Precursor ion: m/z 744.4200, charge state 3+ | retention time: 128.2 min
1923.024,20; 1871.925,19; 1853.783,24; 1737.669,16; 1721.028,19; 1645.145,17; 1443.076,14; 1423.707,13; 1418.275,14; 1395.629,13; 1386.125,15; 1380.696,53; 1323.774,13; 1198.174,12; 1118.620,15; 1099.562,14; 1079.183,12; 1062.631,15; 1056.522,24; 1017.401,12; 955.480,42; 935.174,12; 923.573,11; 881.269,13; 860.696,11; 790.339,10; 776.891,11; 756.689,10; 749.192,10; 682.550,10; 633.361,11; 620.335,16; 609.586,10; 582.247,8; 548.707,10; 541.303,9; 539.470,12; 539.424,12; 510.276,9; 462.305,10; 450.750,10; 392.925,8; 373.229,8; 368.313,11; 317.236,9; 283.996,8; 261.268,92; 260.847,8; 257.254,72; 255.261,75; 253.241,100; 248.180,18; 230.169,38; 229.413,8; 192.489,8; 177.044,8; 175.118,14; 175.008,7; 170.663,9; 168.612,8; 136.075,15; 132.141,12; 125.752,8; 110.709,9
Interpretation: [+229.1629]-TK[+229.1629]YPNLTSTFASVTSR (90%)
Calculated mass: 2230.2363 Da; Error: +0.8 ppm; Share of listed intensity explained: 19%; Species: Mytilus galloprovincialis; Neutral mass: 2230.238 Da; Order not shown by the fragments: T1-Y3, P4-N5, S8-F10, A11-S15
Ions assigned: 136.08 immonium Y, 175.12 y1, 230.17 cleaved tag, 620.34 y6, 955.48 y9, 1056.52 y10, 1062.63 b5, 1380.70 y13

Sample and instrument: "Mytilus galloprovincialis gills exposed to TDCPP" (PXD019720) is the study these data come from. Organism of origin: Mytilus galloprovincialis. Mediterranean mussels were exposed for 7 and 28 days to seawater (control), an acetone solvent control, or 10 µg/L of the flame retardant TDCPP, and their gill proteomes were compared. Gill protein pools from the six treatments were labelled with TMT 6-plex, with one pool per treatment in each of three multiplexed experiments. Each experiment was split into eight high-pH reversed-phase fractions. The sample: run type: fraction series; material: gills; mixed conditions: control, solvent control (acetone) and TDCPP 10 µg/L at 7 and 28 days; extract: high pH reversed-phase peptide fraction; fraction: fraction 8. Peptides were produced with trypsin as the protease. Spectrometer: LTQ Orbitrap Elite.